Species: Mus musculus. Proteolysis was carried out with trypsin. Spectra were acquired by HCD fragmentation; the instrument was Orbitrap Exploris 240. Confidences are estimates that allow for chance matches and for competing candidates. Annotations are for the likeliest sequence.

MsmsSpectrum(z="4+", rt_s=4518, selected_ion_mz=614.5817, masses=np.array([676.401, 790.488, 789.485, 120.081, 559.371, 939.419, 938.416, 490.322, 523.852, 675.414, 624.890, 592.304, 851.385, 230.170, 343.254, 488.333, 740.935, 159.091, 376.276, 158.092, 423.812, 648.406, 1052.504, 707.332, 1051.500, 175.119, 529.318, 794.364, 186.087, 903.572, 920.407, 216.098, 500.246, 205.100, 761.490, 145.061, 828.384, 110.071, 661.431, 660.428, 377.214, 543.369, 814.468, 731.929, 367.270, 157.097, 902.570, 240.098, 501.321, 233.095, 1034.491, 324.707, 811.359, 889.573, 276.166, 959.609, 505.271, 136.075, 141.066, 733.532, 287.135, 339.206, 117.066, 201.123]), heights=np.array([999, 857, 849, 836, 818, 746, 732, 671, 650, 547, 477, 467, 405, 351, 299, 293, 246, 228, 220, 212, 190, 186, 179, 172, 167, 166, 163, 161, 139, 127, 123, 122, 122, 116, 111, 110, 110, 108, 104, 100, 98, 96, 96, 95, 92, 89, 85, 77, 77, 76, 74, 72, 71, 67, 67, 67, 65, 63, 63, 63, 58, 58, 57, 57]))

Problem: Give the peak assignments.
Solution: 120.081 imm(F), 158.092 a2, 186.087 b2, 230.170 intact tag, 287.135 b3, 367.270 y2++, 376.276 y1, 423.812 y3++, 488.333 y4++, 500.246 b5, 523.852 y5++, 559.371 y6++, 624.890 y7++, 675.414 y8++, 731.929 y9-H2O++, 733.532 y2, 740.935 y9++, 811.359 b8-NH3, 814.468 y10++, 828.384 b8

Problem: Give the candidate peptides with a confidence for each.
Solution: NATNVEQAFMTMAAEIK[+229.1629]K[+229.1629]
Assignment confidence: 99%

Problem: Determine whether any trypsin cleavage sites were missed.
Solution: Yes; the enzyme missed 1, after K17.

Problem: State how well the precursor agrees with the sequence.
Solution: The mass error is -1.6 ppm, as the calculated m/z is 614.5827.

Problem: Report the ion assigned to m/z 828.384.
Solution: You are looking at b8 at m/z 828.384, which corresponds to the first 8 residues (NATNVEQA), charge 1+.